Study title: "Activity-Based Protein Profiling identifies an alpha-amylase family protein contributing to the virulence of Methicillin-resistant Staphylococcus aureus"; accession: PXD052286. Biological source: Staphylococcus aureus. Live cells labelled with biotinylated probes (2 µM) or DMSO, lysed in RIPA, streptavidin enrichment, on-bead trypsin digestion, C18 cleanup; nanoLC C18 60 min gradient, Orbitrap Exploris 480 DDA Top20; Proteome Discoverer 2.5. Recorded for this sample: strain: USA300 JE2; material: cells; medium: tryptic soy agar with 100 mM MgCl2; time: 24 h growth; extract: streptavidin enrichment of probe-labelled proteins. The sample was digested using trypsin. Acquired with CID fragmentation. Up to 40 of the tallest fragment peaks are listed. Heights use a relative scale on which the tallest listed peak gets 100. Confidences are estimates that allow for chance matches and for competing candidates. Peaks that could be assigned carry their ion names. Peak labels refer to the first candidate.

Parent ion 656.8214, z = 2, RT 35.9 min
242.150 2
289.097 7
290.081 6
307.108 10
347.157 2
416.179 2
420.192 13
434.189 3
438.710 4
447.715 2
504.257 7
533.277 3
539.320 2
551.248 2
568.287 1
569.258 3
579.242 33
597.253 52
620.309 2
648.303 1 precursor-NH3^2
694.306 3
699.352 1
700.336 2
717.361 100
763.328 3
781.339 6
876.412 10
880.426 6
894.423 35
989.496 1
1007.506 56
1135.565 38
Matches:
#1 MFEEAGFINVR [low, 60%]